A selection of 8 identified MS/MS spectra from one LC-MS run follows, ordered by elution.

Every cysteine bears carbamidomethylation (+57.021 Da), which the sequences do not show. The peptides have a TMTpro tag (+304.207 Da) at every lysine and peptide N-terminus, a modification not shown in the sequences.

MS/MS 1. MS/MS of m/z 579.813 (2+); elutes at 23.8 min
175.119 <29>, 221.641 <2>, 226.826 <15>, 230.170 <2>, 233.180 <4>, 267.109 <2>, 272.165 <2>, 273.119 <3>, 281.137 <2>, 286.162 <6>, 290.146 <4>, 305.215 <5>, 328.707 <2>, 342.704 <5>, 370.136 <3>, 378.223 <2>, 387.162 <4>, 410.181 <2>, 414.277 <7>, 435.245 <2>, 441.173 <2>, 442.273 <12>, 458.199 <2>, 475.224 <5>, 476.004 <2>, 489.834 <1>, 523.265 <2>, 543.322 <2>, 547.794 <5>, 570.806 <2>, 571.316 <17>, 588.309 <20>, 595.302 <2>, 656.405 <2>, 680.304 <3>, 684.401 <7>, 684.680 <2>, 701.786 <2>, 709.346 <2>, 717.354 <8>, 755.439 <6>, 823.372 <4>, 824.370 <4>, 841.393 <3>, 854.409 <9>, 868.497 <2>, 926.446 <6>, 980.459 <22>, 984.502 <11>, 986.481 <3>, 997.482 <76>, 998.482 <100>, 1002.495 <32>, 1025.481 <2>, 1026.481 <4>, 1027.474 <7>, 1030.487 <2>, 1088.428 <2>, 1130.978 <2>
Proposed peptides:
  HELANDR | 98%
Matched peaks:
175.119  y1
588.309  y5
571.316  b2
442.273  b1
984.502  b6
717.354  y6
414.277  a1
684.401  b3
755.439  b4
305.215  tag ion
475.224  y4
387.162  y3-NH3
290.146  y2
273.119  y2-NH3
378.223  b4(2+)
543.322  a2
656.405  a3
570.806  parent-H2O(2+)
435.245  b5(2+)
458.199  y4-NH3

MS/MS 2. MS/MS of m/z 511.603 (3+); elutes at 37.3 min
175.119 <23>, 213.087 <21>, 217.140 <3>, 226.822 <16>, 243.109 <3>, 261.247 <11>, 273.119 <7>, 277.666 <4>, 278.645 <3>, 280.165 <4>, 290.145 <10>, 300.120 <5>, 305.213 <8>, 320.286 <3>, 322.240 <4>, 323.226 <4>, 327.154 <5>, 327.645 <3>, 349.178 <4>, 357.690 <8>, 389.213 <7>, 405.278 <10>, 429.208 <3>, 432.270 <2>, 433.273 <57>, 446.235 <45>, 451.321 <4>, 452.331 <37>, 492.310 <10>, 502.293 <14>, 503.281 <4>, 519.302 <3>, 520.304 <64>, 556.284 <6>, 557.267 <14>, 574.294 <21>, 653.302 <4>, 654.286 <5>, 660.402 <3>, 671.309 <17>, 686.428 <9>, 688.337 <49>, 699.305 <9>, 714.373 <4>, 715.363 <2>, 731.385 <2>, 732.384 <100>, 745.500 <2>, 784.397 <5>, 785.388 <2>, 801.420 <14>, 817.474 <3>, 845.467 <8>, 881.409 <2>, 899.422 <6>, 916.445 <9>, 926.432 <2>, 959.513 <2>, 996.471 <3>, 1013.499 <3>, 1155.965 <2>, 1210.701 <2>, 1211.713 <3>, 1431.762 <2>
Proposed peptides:
  QSPDINQGVDR | 99%
Matched peaks:
732.384  b4
520.304  b2
433.273  b1
688.337  y6
446.235  y4
175.119  y1
574.294  y5
213.087  internal PD
671.309  y6-NH3
502.293  b2-H2O
801.420  y7
557.267  y5-NH3
405.278  a1
492.310  a2
290.145  y2
916.445  y8
845.467  b5
305.213  tag ion
389.213  y3
273.119  y2-NH3
556.284  y5-H2O
899.422  y8-NH3
784.397  y7-NH3
300.120  internal SPD
503.281  b2-NH3
714.373  b4-H2O
429.208  y4-NH3
1013.499  y9
817.474  a5
243.109  internal NQ
278.645  y5-H2O(2+)
996.471  y9-NH3
959.513  b6
715.363  b4-NH3

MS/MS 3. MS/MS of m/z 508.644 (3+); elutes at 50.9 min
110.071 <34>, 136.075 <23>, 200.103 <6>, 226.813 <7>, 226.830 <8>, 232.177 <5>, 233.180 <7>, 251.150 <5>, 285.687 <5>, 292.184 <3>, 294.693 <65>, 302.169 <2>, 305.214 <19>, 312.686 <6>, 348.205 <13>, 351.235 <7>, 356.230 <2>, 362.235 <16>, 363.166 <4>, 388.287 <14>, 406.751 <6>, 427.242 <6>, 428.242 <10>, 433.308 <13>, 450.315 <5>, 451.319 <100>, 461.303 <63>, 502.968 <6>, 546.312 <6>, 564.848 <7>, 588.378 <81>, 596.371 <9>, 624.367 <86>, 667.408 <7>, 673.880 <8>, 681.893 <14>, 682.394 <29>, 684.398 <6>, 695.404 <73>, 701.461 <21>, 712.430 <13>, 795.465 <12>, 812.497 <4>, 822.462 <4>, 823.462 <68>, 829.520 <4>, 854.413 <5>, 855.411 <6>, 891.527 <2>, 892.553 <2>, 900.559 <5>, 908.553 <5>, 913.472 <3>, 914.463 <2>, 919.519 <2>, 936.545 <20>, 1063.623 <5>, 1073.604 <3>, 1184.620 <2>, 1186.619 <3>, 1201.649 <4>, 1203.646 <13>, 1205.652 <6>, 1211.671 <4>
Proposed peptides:
  GVYAQLHK | 99%
Matched peaks:
451.319  y1
624.367  b3
588.378  y2
695.404  b4
823.462  b5
294.693  y2(2+)
461.303  b2
110.071  imm(H)
136.075  imm(Y)
701.461  y3
936.545  b6
305.214  tag ion
362.235  b1
433.308  a2
795.465  a5
596.371  a3
351.235  y3(2+)
667.408  a4
406.751  y4-NH3(2+)
502.968  parent-NH3(3+)
200.103  internal AQ
900.559  y5
251.150  internal LH
1063.623  y6
908.553  a6
812.497  y4-NH3
829.520  y4
363.166  internal YAQ
1073.604  b7
919.519  b6-NH3

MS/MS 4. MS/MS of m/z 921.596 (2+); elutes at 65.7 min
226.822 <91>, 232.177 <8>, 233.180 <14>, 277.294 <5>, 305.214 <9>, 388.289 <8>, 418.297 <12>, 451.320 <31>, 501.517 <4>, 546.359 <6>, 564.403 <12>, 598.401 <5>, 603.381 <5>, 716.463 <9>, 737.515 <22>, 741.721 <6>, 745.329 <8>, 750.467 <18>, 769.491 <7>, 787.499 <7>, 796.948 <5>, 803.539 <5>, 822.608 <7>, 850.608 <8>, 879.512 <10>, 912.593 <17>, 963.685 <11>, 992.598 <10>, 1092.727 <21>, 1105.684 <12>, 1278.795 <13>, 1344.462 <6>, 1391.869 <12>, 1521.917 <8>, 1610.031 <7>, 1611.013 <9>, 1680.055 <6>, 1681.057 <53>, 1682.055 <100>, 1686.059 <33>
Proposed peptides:
  KLLEGELK | 99%
Matched peaks:
451.320  y1
737.515  b1
1092.727  b4
750.467  y4
912.593  parent-H2O(2+)
1278.795  b6
1105.684  y7
1391.869  b7
564.403  y2
963.685  b3
879.512  y5
992.598  y6
305.214  tag ion
850.608  b2
822.608  a2

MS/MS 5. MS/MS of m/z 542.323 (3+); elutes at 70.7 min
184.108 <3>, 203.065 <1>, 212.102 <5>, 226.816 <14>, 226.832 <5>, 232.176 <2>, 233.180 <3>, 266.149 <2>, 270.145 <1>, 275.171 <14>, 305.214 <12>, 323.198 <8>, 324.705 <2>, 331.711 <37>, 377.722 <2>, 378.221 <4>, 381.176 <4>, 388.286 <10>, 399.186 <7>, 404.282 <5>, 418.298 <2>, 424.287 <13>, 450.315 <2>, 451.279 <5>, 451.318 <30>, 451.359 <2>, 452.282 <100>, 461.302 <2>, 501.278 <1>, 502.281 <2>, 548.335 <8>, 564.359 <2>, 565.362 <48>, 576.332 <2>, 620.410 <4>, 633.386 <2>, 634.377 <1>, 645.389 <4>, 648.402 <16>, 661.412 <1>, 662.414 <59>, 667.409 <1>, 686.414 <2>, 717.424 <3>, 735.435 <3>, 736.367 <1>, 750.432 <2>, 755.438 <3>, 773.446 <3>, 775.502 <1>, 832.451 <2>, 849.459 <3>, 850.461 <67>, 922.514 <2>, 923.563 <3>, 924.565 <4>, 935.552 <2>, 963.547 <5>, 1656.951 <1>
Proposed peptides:
  FPVSDLPNK | 99%
Matched peaks:
452.282  b1
850.461  b5
662.414  y3
565.362  y2
331.711  y3(2+)
451.318  y1
648.402  b3
424.287  a1
305.214  tag ion
548.335  y2-NH3
323.198  y3-NH3(2+)
399.186  internal PVSD
963.547  b6
212.102  internal PN
645.389  y3-NH3
620.410  a3
184.108  internal PN-CO
717.424  b4-H2O
735.435  b4
935.552  a6
832.451  b5-H2O
203.065  internal SD
775.502  y4

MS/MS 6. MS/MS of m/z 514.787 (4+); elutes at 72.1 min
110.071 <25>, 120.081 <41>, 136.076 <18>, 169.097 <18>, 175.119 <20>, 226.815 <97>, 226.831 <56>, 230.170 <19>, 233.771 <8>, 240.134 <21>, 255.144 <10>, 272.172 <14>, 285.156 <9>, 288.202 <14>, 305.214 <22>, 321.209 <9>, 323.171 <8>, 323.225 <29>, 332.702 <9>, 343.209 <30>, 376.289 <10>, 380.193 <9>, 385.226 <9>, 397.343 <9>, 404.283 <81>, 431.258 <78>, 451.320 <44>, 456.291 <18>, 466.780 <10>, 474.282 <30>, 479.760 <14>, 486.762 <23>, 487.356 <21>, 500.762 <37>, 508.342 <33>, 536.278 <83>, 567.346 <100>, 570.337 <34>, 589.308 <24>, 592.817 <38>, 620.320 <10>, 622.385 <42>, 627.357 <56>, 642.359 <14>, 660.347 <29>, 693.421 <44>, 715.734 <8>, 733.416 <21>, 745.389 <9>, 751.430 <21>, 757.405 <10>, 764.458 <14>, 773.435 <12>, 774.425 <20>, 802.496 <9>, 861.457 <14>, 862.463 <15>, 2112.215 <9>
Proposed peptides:
  NTTQNHALVLADWLR | 99%
Matched peaks:
536.278  b7(2+)
592.817  b8(2+)
500.762  b6(2+)
474.282  y3
660.347  y5
110.071  imm(H)
589.308  y4
305.214  tag ion
175.119  y1
288.202  y2
642.359  b9(2+)
773.435  y6

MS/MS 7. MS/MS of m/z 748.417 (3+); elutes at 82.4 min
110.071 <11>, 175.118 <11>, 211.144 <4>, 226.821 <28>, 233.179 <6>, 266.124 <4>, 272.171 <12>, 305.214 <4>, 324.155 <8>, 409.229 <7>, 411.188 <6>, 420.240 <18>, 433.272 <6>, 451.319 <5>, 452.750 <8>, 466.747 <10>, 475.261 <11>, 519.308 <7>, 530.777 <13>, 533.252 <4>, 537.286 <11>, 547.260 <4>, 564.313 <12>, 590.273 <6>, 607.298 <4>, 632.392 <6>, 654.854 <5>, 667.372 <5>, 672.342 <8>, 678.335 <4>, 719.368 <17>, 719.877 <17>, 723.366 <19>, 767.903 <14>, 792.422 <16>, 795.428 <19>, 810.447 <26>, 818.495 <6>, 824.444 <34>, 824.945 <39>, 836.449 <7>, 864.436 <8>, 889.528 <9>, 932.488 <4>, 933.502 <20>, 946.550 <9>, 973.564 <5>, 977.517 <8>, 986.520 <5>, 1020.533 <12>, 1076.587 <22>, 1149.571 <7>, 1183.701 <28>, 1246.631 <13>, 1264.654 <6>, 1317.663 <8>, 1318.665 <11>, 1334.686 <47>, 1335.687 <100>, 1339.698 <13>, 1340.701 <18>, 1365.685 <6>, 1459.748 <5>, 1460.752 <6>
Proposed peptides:
  FSQQHQPLLVSLESLGR | 90%
Matched peaks:
1183.701  y11
795.428  b4
530.777  b6(2+)
110.071  imm(H)
175.118  y1
466.747  b5(2+)
973.564  y9
667.372  b3
932.488  b5
305.214  tag ion
Probable second peptide in the scan: GAMLDVFNREPLPPESPLWQHPR, 4+, precursor 748.40. Ions: y2 272.171, y3 409.229, b2 433.272, y4 537.286, b3 564.313, y5 723.366, b5 792.422, y6 836.449, y7 933.502, y8 1020.533, y9 1149.571, y10 1246.631

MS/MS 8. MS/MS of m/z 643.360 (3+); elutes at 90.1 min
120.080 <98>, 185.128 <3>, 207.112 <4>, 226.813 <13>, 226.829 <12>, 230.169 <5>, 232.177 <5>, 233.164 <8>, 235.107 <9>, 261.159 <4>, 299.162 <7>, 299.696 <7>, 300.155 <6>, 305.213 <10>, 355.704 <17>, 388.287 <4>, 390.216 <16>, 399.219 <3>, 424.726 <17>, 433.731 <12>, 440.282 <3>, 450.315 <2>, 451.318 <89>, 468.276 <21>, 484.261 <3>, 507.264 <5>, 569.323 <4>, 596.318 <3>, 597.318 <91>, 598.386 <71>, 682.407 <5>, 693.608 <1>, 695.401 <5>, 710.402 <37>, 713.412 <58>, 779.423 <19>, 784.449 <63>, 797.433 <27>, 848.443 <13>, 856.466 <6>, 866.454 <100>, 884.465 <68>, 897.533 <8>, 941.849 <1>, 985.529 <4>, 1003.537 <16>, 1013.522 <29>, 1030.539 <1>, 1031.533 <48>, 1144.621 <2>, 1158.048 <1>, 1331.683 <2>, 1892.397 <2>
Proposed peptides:
  YELSSFIADFK | 99%
Matched peaks:
866.454  b5-H2O
120.080  imm(F)
597.318  b2
451.318  y1
598.386  y2
884.465  b5
784.449  y4
713.412  y3
1031.533  b6
710.402  b3
1013.522  b6-H2O
797.433  b4
468.276  b1
779.423  b4-H2O
1003.537  a6
305.213  tag ion
235.107  internal SF
233.164  internal FI-CO
897.533  y5
299.696  y2(2+)
856.466  a5
300.155  internal IAD
695.401  y3-H2O
682.407  a3
569.323  a2
207.112  internal SF-CO
261.159  internal FI
440.282  a1
185.128  internal IA
1144.621  b7

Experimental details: The digestion used trypsin. Measurements were performed with Orbitrap Fusion Lumos as the instrument.